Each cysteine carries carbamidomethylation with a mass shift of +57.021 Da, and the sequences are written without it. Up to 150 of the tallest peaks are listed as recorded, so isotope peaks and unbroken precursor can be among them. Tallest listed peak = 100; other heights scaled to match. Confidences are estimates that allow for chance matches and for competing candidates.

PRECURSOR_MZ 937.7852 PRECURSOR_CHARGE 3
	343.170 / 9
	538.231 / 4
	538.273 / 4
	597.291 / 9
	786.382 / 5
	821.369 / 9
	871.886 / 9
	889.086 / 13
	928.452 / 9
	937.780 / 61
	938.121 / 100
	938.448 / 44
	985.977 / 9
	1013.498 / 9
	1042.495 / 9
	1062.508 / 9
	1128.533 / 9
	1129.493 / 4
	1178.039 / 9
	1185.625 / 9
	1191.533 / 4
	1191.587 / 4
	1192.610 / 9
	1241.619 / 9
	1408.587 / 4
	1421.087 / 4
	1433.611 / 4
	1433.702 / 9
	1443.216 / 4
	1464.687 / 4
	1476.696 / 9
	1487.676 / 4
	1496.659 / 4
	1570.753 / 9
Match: SLISQFRDDELEHLDTAIEHDAEK
Reliability: fairly high
Elemental formula: C120H187N33O45; Calculated mass: 2810.3359 Da; Share of listed intensity explained: 16%; Bonds covered: 7 of 23; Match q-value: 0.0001
Fragment annotation: 1013.50 y9, 1128.53 y10, 1241.62 y11, 1062.51 b9, 1191.59 b10, 1433.70 b12, 1570.75 b13, 985.98 b17 2+

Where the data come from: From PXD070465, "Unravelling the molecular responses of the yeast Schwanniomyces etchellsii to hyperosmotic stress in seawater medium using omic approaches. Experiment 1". Recorded for this sample: organism: Schwanniomyces etchellsii; strain: CECT 11406; material: yeast cells. Peptides were generated by digestion with trypsin. Mass spectrometer: TripleTOF 6600+.